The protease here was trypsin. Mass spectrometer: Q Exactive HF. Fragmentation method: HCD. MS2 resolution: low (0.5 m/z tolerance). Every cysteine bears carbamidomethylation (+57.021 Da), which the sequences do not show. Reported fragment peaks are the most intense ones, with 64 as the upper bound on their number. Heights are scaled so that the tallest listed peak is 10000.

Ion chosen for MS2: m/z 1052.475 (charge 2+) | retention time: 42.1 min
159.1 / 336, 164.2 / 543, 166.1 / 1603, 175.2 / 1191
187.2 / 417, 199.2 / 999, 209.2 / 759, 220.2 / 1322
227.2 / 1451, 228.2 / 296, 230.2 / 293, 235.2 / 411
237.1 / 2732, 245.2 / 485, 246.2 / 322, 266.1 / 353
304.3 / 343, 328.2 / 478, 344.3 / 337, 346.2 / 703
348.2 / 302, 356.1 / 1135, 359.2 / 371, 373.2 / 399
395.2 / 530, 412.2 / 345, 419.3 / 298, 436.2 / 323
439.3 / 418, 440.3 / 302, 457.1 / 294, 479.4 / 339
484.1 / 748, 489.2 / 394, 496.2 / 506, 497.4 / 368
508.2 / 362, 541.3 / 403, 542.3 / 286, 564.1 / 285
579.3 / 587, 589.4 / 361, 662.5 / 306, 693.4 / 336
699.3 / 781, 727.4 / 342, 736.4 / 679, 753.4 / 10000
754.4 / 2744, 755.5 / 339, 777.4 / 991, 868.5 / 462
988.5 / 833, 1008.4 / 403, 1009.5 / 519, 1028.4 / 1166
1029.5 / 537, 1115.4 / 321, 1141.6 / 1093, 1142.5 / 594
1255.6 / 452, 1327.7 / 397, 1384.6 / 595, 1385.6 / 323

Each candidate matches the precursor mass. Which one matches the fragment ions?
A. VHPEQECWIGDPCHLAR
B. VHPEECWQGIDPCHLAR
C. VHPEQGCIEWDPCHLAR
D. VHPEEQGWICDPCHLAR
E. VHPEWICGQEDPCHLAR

Answer: D (VHPEEQGWICDPCHLAR). Totals of matched b and y ions: 8 for A, 7 for B, 7 for C, 12 for D and 7 for E.

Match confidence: 99%
Assignments:
* 175.2 = y1
* 246.2 = y2
* 359.2 = y3
* 496.2 = y4
* 753.4 = y6
* 868.5 = y7
* 1028.4 = y8
* 1141.6 = y9
* 1327.7 = y10
* 1384.6 = y11
* 237.1 = b2
* 777.4 = b7
* 736.4 = y6-NH3
* 220.2 = b2-NH3
* 209.2 = a2
* 159.1 = immonium W
* 754.4 = y6+i
* 1029.5 = y8+i
* 1142.5 = y9+i
* 1385.6 = y11+i